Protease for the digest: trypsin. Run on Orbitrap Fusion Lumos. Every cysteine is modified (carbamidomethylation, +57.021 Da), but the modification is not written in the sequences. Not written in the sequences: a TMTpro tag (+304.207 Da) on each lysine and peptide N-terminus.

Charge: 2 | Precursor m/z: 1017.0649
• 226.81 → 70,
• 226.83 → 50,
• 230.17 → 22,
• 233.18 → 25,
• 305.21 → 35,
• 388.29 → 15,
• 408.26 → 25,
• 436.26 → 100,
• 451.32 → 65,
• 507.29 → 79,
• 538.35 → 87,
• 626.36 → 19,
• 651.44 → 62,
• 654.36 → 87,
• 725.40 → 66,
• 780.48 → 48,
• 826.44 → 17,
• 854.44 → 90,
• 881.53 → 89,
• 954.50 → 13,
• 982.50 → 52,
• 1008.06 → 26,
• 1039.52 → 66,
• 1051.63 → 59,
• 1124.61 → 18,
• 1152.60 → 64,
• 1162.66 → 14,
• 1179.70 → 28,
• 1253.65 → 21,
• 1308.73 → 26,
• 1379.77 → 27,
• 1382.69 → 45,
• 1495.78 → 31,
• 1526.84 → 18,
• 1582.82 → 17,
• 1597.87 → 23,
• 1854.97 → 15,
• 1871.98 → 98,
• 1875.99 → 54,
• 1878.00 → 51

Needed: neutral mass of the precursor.
By the relation M = (m/z − 1.00728) × 2, M is 2032.115 Da.

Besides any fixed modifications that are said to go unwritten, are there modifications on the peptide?
No modification to report.

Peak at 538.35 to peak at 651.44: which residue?
Gap: 113.09 | Match: leucine or isoleucine (L/I) | Residue mass: 113.08

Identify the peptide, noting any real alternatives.
MAFAEQGITELSK
Probability correct: 0.99

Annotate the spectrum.
305.21 (tag ion), 408.26 (a1), 436.26 (b1), 451.32 (y1), 507.29 (b2), 538.35 (y2), 626.36 (a3), 651.44 (y3), 654.36 (b3), 725.40 (b4), 780.48 (y4), 826.44 (a5), 854.44 (b5), 881.53 (y5), 954.50 (a6), 982.50 (b6), 1008.06 (p-H2O^2), 1039.52 (b7), 1051.63 (y7), 1124.61 (a8), 1152.60 (b8), 1162.66 (y8-NH3), 1179.70 (y8), 1253.65 (b9), 1308.73 (y9), 1379.77 (y10), 1382.69 (b10), 1495.78 (b11), 1526.84 (y11), 1582.82 (b12), 1597.87 (y12)